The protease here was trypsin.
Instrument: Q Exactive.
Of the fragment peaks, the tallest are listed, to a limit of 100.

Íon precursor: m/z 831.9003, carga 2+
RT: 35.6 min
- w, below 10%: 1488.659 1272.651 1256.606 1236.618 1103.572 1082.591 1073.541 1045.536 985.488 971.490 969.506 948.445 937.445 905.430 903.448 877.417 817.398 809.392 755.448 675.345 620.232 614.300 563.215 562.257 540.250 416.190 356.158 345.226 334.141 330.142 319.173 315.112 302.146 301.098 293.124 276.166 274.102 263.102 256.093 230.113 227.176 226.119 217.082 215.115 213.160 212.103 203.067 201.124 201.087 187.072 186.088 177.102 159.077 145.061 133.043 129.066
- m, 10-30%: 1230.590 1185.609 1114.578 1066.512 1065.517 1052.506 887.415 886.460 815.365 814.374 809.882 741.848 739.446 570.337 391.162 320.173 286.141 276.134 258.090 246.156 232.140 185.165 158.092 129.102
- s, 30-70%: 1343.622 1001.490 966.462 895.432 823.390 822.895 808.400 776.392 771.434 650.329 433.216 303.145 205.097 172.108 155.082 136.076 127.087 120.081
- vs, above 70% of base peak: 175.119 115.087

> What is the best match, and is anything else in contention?
YRSGFFETLENSGR [0.99]

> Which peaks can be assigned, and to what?
  120.081 imm F
  136.076 imm Y
  158.092 y1-NH3
  175.119 y1
  215.115 y2-NH3
  232.140 y2
  302.146 y3-NH3
  303.145 b2-NH3
  319.173 y3
  320.173 b2
  416.190 y4-NH3
  433.216 y4
  562.257 y5
  675.345 y6
  741.848 y13-NH3++
  776.392 y7
  822.895 p-H2O++
  823.390 p-NH3++
  887.415 b7
  905.430 y8
  1052.506 y9
  1230.590 b10
  1256.606 y11
  1343.622 y12
  1488.659 b13

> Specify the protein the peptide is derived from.
Lipoprotein (MXAN_7039, Q1CWS1), residues 863 to 876.

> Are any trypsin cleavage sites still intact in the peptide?
The peptide has 1, after R2.

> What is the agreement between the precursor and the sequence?
Taking 831.8972 as the calculated m/z, the error equals +3.8 ppm.

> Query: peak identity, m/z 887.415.
At m/z 887.415: b7, corresponding to the first 7 residues (YRSGFFE), charge 1+.